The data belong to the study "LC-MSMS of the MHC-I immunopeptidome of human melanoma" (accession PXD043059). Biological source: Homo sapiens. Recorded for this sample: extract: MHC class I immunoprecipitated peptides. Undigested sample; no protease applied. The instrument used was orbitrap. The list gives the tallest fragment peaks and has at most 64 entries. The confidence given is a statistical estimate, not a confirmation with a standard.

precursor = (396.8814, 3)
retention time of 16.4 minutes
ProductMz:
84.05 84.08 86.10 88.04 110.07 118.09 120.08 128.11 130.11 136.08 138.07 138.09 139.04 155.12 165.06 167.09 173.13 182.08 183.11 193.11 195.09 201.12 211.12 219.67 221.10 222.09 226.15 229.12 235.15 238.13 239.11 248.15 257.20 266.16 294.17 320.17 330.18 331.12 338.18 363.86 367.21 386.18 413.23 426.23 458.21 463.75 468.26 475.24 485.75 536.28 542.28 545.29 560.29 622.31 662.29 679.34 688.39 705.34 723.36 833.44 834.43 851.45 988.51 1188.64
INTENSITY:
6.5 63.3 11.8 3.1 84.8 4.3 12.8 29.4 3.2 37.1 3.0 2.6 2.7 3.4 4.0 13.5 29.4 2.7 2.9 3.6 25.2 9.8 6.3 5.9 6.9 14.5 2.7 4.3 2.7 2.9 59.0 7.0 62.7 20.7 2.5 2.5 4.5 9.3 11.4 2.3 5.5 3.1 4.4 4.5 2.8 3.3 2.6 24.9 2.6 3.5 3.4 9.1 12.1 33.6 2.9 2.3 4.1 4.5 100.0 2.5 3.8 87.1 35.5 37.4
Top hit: VTHKTFHRY, 99%
Mods: none; Molecular formula: C55H81N17O13; Protein match: tRNA endonuclease ANKZF1 (ANKZF1, Q9H8Y5); Organism: Homo sapiens
Annotation: 723.36: y5; 851.45: b7; 110.07: immonium H; 84.08: immonium K-NH3; 239.11: internal TH; 1188.64: precursor; 136.08: immonium Y; 988.51: y7; 622.31: y4; 173.13: a2; 475.24: y3; 266.16: internal HK; 120.08: immonium F; 338.18: b3; 201.12: b2; 545.29: y8++; 221.10: internal TH-H2O; 211.12: internal TH-CO; 367.21: internal THK; 330.18: y7+++; 426.23: b7++; 705.34: y5-H2O; 834.43: b7-NH3; 536.28: y8-H2O++; 386.18: internal TFH; 238.13: y3++; 183.11: b2-H2O; 458.21: y3-NH3; 182.08: y1; 485.75: y7-H2O++; 468.26: internal THKT; 294.17: internal HR; 833.44: b7-H2O; 320.17: b3-H2O; 363.86: y8+++